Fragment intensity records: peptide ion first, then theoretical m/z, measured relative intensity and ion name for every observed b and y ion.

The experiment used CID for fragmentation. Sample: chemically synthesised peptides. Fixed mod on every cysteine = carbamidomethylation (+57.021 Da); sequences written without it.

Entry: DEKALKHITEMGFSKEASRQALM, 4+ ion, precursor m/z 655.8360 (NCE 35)
187.090 <2> [b3(2+)] 229.134 <5> [b6(3+)] 245.077 <30> [b2] 263.142 <42> [y2]
274.820 <3> [b7(3+)] 279.150 <9> [b5(2+)] 312.515 <5> [b8(3+)] 334.180 <12> [y3]
343.198 <8> [b6(2+)] 345.187 <25> [y9(3+)] 346.198 <27> [b9(3+)] 353.189 <11> [y6(2+)]
373.172 <22> [b3] 374.197 <10> [y10(3+)] 389.212 <14> [b10(3+)] 411.727 <43> [b7(2+)]
423.220 <16> [y11(3+)] 442.227 <52> [y12(3+)] 444.209 <101> [b4] 453.229 <14> [y8(2+)]
462.238 <19> [y4] 468.269 <292> [b8(2+)] 500.922 <24> [b13(3+)] 517.277 <66> [y9(2+)]
518.793 <71> [b9(2+)] 557.293 <210> [b5] 560.793 <75> [y10(2+)] 562.604 <28> [y15(3+)]
572.631 <85> [b15(3+)] 583.314 <249> [b10(2+)] 600.299 <46> [y16(3+)] 615.645 <151> [b16(3+)]
634.327 <98> [y11(2+)] 639.324 <171> [b17(3+)] 645.985 <381> [y17(3+)] 648.834 <42> [b11(2+)]
662.838 <62> [y12(2+)] 668.335 <38> [b18(3+)] 677.345 <92> [b12(2+)] 685.388 <174> [b6]
688.684 <100> [y18(3+)] 705.371 <164> [y6] 720.369 <74> [b19(3+)] 726.378 <138> [y19(3+)]
728.358 <310> [y13(2+)] 750.057 <419> [y20(3+)] 750.879 <466> [b13(2+)] 763.055 <72> [b20(3+)]
776.408 <277> [y7] 786.734 <355> [b21(3+)] 792.879 <684> [y14(2+)] 794.395 <333> [b14(2+)]
822.447 <32> [b7] 824.429 <519> [b22(3+)] 835.770 <41> [y22(3+)] 843.403 <1000> [y15(2+)]
858.443 <180> [b15(2+)] 899.945 <400> [y16(2+)] 905.451 <248> [y8] 922.964 <8> [b16(2+)]
935.531 <32> [b8] 958.483 <32> [b17(2+)] 968.474 <162> [y17(2+)] 1032.522 <30> [y18(2+)]
1033.546 <35> [y9] 1036.579 <10> [b9] 1080.049 <1> [b19(2+)] 1089.064 <3> [y19(2+)]
1120.578 <18> [y10] 1124.583 <8> [y20(2+)] 1165.621 <12> [b10] 1179.597 <4> [b21(2+)]
1267.646 <1> [y11] 1296.662 <8> [b11] 1324.668 <2> [y12] 1353.683 <2> [b12]
1455.708 <1> [y13] 1500.752 <3> [b13]

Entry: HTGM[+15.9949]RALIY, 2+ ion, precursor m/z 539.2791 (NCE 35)
182.081 <29> [y1] 222.089 <3> [b4(2+)] 239.114 <159> [b2] 295.165 <51> [y2]
296.135 <10> [b3] 300.140 <4> [b5(2+)] 318.197 <3> [y5(2+)] 335.658 <18> [b6(2+)]
391.715 <3> [y6(2+)] 392.200 <298> [b7(2+)] 408.249 <104> [y3] 420.226 <1> [y7(2+)]
443.171 <8> [b4] 448.742 <1000> [b8(2+)] 470.750 <13> [y8(2+)] 479.286 <4> [y4]
599.272 <10> [b5] 635.388 <15> [y5] 670.309 <19> [b6] 782.423 <14> [y6]
783.393 <102> [b7] 839.444 <313> [y7] 896.477 <40> [b8] 940.492 <173> [y8]

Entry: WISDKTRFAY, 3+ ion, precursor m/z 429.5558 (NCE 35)
182.081 <150> [y1] 253.118 <15> [y2] 278.648 <1> [y4(2+)] 300.171 <111> [b2]
315.666 <10> [b5(2+)] 329.171 <17> [y5(2+)] 366.190 <1> [b6(2+)] 387.203 <4> [b3]
393.219 <79> [y6(2+)] 400.187 <20> [y3] 444.240 <5> [b7(2+)] 450.732 <36> [y7(2+)]
494.248 <1000> [y8(2+)] 502.230 <9> [b4] 517.775 <8> [b8(2+)] 550.790 <467> [y9(2+)]
553.293 <50> [b9(2+)] 556.288 <38> [y4] 630.325 <5> [b5] 657.336 <45> [y5]
731.372 <1> [b6] 785.430 <1> [y6] 887.473 <2> [b7] 900.457 <1> [y7]
987.489 <1> [y8]

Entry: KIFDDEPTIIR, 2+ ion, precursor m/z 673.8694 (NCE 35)
242.186 <45> [b2] 288.203 <32> [y2] 300.197 <1> [y5(2+)] 310.158 <2> [b5(2+)]
389.255 <33> [b3] 401.287 <17> [y3] 422.232 <1> [y7(2+)] 473.729 <2> [b8(2+)]
479.746 <2> [y8(2+)] 502.335 <14> [y4] 504.282 <243> [b4] 530.271 <1> [b9(2+)]
553.280 <7> [y9(2+)] 599.388 <395> [y5] 609.822 <23> [y10(2+)] 619.309 <167> [b5]
728.430 <404> [y6] 748.351 <104> [b6] 843.457 <541> [y7] 845.404 <16> [b7]
946.452 <12> [b8] 958.484 <301> [y8] 1059.536 <41> [b9] 1105.552 <1000> [y9]
1172.620 <72> [b10] 1218.636 <356> [y10]

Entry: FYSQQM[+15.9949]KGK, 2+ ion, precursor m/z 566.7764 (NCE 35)
204.134 <99> [y2] 240.136 <30> [y4(2+)] 304.165 <13> [y5(2+)] 311.139 <253> [b2]
332.229 <61> [y3] 368.195 <19> [y6(2+)] 398.171 <103> [b3] 411.711 <795> [y7(2+)]
465.213 <50> [b7(2+)] 479.265 <138> [y4] 493.242 <436> [y8(2+)] 493.724 <436> [b8(2+)]
526.230 <344> [b4] 607.323 <145> [y5] 654.288 <42> [b5] 735.382 <143> [y6]
801.324 <52> [b6] 822.414 <1000> [y7] 929.419 <131> [b7] 985.477 <61> [y8]
986.440 <148> [b8]

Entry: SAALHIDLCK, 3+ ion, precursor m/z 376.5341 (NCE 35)
147.113 <3> [y1] 154.075 <1> [y2(2+)] 159.076 <73> [b2] 230.114 <10> [b3]
240.632 <3> [b5(2+)] 268.131 <1> [y4(2+)] 297.174 <3> [b6(2+)] 307.143 <3> [y2]
324.673 <10> [y5(2+)] 343.198 <1> [b4] 354.687 <3> [b7(2+)] 393.202 <46> [y6(2+)]
411.229 <1> [b8(2+)] 420.228 <7> [y3] 449.744 <54> [y7(2+)] 480.257 <6> [b5]
485.263 <1000> [y8(2+)] 491.245 <2> [b9(2+)] 520.781 <64> [y9(2+)] 535.254 <10> [y4]
593.341 <3> [b6] 648.339 <11> [y5] 708.367 <1> [b7] 785.397 <3> [y6]
821.452 <1> [b8]

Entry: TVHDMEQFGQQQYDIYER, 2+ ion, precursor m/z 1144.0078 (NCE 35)
338.182 <17> [b3] 453.209 <61> [b4] 467.225 <200> [y3] 580.309 <228> [y4]
584.250 <59> [b5] 587.253 <5> [b10(2+)] 650.302 <1> [y10(2+)] 651.283 <8> [b11(2+)]
695.336 <227> [y5] 713.292 <153> [b6] 715.312 <7> [b12(2+)] 723.836 <2> [y11(2+)]
841.351 <185> [b7] 852.387 <3> [y13(2+)] 854.357 <9> [b14(2+)] 858.399 <171> [y6]
910.899 <4> [b15(2+)] 917.907 <8> [y14(2+)] 986.458 <181> [y7] 988.419 <343> [b8]
992.431 <2> [b16(2+)] 1043.950 <1000> [y16(2+)] 1045.441 <211> [b9] 1114.516 <212> [y8]
1173.499 <165> [b10] 1242.575 <86> [y9] 1299.596 <507> [y10] 1301.558 <178> [b11]
1429.616 <154> [b12] 1446.665 <298> [y11] 1574.723 <194> [y12] 1592.680 <167> [b13]
1703.766 <139> [y13] 1707.707 <132> [b14] 1820.791 <215> [b15] 1834.807 <116> [y14]
1949.833 <106> [y15] 1983.854 <81> [b16]

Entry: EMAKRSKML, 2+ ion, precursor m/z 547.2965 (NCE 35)
261.090 <42> [b2] 263.142 <173> [y2] 332.127 <9> [b3] 381.736 <19> [y6(2+)]
391.237 <31> [y3] 416.229 <318> [b7(2+)] 417.255 <407> [y7(2+)] 460.222 <54> [b4]
478.269 <65> [y4] 481.749 <1000> [b8(2+)] 482.775 <539> [y8(2+)] 616.324 <110> [b5]
634.370 <293> [y5] 703.356 <42> [b6] 762.465 <87> [y6] 831.451 <258> [b7]
833.503 <261> [y7] 962.491 <19> [b8]

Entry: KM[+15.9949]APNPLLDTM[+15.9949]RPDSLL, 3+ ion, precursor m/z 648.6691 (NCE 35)
245.186 <31> [y2] 276.138 <4> [b2] 328.165 <80> [b6(2+)] 332.218 <13> [y3]
347.175 <10> [b3] 384.707 <141> [b7(2+)] 424.221 <5> [y7(2+)] 441.249 <95> [b8(2+)]
444.228 <10> [b4] 447.245 <5> [y4] 474.745 <40> [y8(2+)] 498.763 <54> [b9(2+)]
532.258 <68> [y9(2+)] 544.298 <146> [y5] 549.287 <78> [b10(2+)] 558.270 <147> [b5]
588.800 <42> [y10(2+)] 622.804 <115> [b11(2+)] 655.323 <4> [b6] 693.869 <37> [y12(2+)]
700.399 <252> [y6] 700.855 <252> [b12(2+)] 749.381 <13> [b13(2+)] 768.407 <97> [b7]
799.416 <15> [y14(2+)] 806.895 <115> [b14(2+)] 834.935 <14> [y15(2+)] 847.434 <57> [y7]
850.411 <443> [b15(2+)] 881.491 <47> [b8] 906.953 <1000> [b16(2+)] 908.453 <172> [y16(2+)]
948.482 <26> [y8] 996.518 <18> [b9] 1063.509 <87> [y9] 1097.566 <5> [b10]
1176.593 <59> [y10] 1289.677 <1> [y11] 1386.730 <1> [y12]